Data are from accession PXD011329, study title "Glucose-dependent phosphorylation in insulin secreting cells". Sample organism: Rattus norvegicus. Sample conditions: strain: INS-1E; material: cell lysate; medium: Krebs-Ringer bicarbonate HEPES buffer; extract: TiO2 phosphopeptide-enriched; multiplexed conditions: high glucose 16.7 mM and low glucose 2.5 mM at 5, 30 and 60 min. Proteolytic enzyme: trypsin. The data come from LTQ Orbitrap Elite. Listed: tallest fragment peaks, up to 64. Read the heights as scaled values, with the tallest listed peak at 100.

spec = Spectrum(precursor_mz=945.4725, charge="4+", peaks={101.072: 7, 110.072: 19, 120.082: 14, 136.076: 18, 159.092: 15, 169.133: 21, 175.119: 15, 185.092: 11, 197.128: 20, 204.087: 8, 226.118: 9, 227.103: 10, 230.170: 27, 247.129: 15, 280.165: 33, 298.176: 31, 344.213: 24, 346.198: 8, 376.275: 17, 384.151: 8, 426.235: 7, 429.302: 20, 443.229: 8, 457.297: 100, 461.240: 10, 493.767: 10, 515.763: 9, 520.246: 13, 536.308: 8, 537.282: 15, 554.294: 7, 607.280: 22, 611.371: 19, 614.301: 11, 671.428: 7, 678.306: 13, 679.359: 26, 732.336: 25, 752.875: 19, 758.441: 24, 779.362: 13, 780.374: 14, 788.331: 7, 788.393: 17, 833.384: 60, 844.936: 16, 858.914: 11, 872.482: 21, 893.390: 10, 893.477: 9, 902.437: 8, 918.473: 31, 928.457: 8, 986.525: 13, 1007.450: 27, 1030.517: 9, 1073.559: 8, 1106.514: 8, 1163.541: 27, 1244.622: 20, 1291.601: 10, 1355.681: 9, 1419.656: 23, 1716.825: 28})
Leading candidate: [+229.1629]-NIPGFNNSGNISSAPVTYPSIGAQGVNNTASGSNSR (almost certain, 99%)
Formula: C156[13C]4H253N48[15N]O57
Theoretical neutral mass: 3777.8509 Da
Bond coverage: 18 of 35
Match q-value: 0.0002
Protein: ATP-dependent RNA helicase DDX42 (Ddx42, A0A8I5ZLP6)
Position in protein: 817-852
Observed mass: 3777.861 Da
Stretches of unproven order: P3-G4, G9-N10, I11-Y18, P19-I21, G22-A23, T29-A30, G32-S35
Interpreted peaks: 457.297 -> b2; 280.165 -> int PVT-H2O; 298.176 -> int PVT; 1716.825 -> y18; 230.170 -> cleaved tag; 1163.541 -> y12; 1007.450 -> y10; 344.213 -> b1; 758.441 -> b5; 1419.656 -> y15; 607.280 -> y6; 169.133 -> int PV-CO; 872.482 -> b6; 1244.622 -> b10; 197.128 -> int PV; 429.302 -> a2; 611.371 -> b4; 136.076 -> imm(Y); 175.119 -> y1; 120.082 -> imm(F); 779.362 -> y8; 520.246 -> y5; 986.525 -> b7; 858.914 -> y18++; 185.092 -> int PS; 461.240 -> int PVTY; 1291.601 -> y13; 1106.514 -> y11; 1073.559 -> b8; 426.235 -> int PSIGA; 101.072 -> imm(Q); 554.294 -> int PSIGAQ